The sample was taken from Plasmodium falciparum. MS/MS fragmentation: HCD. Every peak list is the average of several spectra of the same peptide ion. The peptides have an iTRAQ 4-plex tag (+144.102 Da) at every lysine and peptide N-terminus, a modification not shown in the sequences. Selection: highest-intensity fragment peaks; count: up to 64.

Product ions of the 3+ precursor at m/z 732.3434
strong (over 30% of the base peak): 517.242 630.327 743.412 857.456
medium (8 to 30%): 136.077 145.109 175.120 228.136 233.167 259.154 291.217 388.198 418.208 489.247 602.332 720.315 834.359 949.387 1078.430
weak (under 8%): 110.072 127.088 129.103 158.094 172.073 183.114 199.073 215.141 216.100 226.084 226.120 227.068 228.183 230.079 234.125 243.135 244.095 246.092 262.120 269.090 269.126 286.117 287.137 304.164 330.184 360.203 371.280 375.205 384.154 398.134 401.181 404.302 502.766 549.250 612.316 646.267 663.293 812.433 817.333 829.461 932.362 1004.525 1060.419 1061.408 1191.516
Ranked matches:
#1 NEEILNFIEDNGNMNER, 99%
Formula: C88[13C]3H143N26[15N]O34S
Calculated mass: 2194.0082 Da
Bond coverage: 16 of 16
Peak identities:
mz,ion
145.109,cleaved tag
158.094,y1-17
172.073,internal NG
175.120,y1
215.141,internal EI-28
216.100,internal NE-28
226.084,internal NE-18
228.136,internal LN
230.079,internal DN
234.125,internal NF-28
243.135,internal EI
244.095,internal NE
246.092,internal NM
259.154,b1
262.120,internal NF
286.117,internal NGN
287.137,y2-17
304.164,y2
360.203,a2
375.205,internal LNF
388.198,b2
401.181,y3-17
418.208,y3
489.247,a3
517.242,b3
549.250,y4
602.332,a4
612.316,b4-18
630.327,b4
646.267,y5-17
663.293,y5
720.315,y6
743.412,b5
817.333,y7-17
829.461,a6
834.359,y7
857.456,b6
932.362,y8-17
949.387,y8
1004.525,b7
1060.419,y9-18
1061.408,y9-17
1078.430,y9
1191.516,y10